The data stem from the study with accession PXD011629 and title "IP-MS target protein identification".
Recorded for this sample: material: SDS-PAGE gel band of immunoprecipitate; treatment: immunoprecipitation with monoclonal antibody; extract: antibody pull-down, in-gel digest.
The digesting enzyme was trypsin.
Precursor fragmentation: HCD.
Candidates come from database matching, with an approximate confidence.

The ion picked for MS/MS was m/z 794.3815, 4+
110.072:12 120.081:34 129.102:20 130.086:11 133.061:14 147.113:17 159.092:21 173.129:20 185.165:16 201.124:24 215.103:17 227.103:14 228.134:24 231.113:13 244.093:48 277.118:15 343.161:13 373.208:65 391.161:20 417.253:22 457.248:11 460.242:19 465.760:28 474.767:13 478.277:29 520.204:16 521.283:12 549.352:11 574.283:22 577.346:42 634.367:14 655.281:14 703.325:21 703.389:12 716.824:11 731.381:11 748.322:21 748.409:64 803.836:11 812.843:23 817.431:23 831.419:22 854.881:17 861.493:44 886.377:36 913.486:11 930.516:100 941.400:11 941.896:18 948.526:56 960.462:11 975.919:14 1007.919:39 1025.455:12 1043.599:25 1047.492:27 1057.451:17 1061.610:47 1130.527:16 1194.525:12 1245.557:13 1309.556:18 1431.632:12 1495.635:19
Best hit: LNIHVGNISLVDQFEWDM(ox)SEKENSPEK
Estimated confidence: 99%
Modified residues: oxidation on M18 | Calculated mass: 3173.4975 Da | Precursor mass error: -0.2 ppm | Explained intensity: 89% | Bond coverage: 22 of 26 | Measured neutral mass: 3173.497 Da | Order not fixed by the main ion series: L1-N2, I3-H4, D12-Q13, P25-E26
Marked peaks:
| m/z | ion |
|---|---|
| 930.516 | b_9-H2O |
| 373.208 | y_3 |
| 748.409 | b_7 |
| 948.526 | b_9 |
| 244.093 | DQ internal |
| 1061.610 | b_10 |
| 861.493 | b_8 |
| 577.346 | b_5 |
| 1007.919 | y_16++ |
| 886.377 | y_14++ |
| 120.081 | immonium F |
| 478.277 | b_4 |
| 465.760 | b_9-H2O++ |
| 1047.492 | y_9 |
| 1043.599 | b_10-H2O |
| 228.134 | b_2 |
| 201.124 | IS internal |
| 812.843 | y_13++ |
| 574.283 | y_5 |
| 831.419 | y_7 |
| 703.325 | y_6 |
| 748.322 | y_12++ |
| 159.092 | immonium W |
| 391.161 | DQF internal |
| 129.102 | y_1-H2O |
| 173.129 | IS-CO internal |
| 1495.635 | y_12 |
| 460.242 | y_4 |
| 941.896 | y_15-NH3++ |
| 1309.556 | y_11 |
| 215.103 | VD internal |
| 147.113 | y_1 |
| 1057.451 | y_17++ |
| 1130.527 | y_10-CH4SO |
| 520.204 | DQFE internal |
| 277.118 | FE internal |
| 655.281 | y_11++ |
| 975.919 | y_16-CH4SO++ |
| 227.103 | PE internal |
| 634.367 | b_6 |
| 1245.557 | y_11-CH4SO |
| 474.767 | b_9++ |
| 343.161 | y_6-H2O++ |
| 110.072 | immonium H |
| 1431.632 | y_12-CH4SO |
| 1025.455 | y_17-CH4SO++ |
| 1194.525 | y_10 |
| 960.462 | y_8 |
| 941.400 | y_15-H2O++ |
| 803.836 | y_13-H2O++ |
| 549.352 | a_5 |
| 731.381 | b_7-NH3 |
| 130.086 | y_1-NH3 |